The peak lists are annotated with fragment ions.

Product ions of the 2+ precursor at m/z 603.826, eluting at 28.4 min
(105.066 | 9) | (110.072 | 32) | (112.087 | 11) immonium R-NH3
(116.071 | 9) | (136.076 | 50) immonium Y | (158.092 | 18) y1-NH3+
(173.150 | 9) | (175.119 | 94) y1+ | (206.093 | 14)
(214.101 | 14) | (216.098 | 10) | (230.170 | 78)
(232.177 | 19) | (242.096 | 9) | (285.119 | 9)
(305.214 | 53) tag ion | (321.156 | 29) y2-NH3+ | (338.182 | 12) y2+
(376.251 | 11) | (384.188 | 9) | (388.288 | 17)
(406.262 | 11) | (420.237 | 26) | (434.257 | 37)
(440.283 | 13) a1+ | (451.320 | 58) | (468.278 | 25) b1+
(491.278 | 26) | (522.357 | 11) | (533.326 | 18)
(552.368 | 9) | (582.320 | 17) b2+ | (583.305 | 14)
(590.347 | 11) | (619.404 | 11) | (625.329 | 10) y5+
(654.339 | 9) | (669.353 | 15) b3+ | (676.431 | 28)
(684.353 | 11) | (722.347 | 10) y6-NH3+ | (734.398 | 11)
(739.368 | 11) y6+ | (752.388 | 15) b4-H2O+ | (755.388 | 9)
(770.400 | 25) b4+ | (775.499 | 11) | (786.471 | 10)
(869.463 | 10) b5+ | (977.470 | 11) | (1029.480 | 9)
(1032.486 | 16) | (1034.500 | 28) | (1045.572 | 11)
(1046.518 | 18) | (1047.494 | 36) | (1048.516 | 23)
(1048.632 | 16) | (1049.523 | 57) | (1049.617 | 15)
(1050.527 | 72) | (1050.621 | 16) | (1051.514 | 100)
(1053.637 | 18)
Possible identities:
1. [TMTpro]-YNSTVYR (prob. 99%)
Modifications: a TMTpro tag on the N-terminus | Chemical formula: C48[13C]7H84N12[15N]2O16 | Monoisotopic mass: 1205.6365 Da | Explained intensity: 29% | Bond coverage: 6 of 6 | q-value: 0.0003 | Stretches of unproven order: none

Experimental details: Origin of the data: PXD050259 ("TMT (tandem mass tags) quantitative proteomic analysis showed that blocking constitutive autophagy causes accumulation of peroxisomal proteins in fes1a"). The sample analysed here came from Arabidopsis thaliana. Conditions of this sample: material: seedlings; medium: MS solid medium. The protease here was trypsin. These are HCD spectra acquired on Q Exactive HF.